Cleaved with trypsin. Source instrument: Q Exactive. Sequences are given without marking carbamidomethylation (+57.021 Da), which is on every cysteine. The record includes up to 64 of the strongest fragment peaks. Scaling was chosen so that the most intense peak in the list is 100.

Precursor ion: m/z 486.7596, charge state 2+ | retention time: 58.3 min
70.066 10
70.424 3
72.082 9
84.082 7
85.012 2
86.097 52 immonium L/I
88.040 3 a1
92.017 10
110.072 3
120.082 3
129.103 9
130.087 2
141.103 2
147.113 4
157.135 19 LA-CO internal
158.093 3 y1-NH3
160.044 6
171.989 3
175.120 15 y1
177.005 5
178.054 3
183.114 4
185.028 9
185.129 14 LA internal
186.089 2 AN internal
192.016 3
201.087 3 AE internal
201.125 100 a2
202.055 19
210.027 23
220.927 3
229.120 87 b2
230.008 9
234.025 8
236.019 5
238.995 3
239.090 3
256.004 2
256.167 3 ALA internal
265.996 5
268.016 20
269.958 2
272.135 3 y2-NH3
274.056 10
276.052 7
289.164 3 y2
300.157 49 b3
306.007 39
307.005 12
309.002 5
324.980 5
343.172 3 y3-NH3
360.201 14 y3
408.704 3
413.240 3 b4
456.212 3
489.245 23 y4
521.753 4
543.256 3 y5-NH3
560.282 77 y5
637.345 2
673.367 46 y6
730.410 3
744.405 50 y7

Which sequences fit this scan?
DLALAEANR 99%

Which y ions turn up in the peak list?
y1, y2, y3, y4, y5, y6 and y7.

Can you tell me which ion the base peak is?
The peak at m/z 201.125 is assigned to a2, which represents the first 2 residues (DL), charge 1+, minus CO.